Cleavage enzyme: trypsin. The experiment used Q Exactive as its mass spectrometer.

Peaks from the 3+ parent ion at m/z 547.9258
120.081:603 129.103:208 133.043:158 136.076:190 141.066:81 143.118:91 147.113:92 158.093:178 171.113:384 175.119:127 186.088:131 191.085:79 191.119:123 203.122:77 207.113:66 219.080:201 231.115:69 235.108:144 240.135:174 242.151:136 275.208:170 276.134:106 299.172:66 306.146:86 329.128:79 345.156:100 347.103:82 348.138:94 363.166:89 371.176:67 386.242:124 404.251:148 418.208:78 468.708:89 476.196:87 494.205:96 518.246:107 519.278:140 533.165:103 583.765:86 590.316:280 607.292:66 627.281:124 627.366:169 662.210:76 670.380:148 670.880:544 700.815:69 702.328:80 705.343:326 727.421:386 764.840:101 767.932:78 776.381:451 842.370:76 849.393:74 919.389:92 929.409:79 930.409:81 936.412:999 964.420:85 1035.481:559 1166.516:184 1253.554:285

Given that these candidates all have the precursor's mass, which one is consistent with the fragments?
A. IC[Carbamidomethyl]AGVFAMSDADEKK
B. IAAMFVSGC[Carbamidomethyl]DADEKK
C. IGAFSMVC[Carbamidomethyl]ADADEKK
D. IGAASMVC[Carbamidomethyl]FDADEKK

Candidate C: IGAFSMVC[Carbamidomethyl]ADADEKK. Matched fragment ions of the b and y series: 8 for A, 7 for B, 20 for C and 10 for D.

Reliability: 0.99
Fragment ions: y1 (147.113), y2 (275.208), y3 (404.251), y4 (519.278), y5 (590.316), y6 (705.343), y7 (776.381), y8 (936.412), y8^2+ (468.708), y9 (1035.481), y9^2+ (518.246), y10 (1166.516), y10^2+ (583.765), y11 (1253.554), y11^2+ (627.281), y12^2+ (700.815), y14^2+ (764.840), b2 (171.113), b3 (242.151), b6 (607.292), y1-H2O (129.103), y3-H2O (386.242), y8-NH3 (919.389), a2 (143.118), internal SM-CO (191.085), internal MV-CO (203.122), internal FS-CO (207.113), internal SM (219.080), internal MV (231.115), internal FS (235.108), internal GAF (276.134), internal AFS (306.146), internal C[Carbamidomethyl]AD (347.103), internal GAFS (363.166), imm. F (120.081), imm. C(cam) (133.043)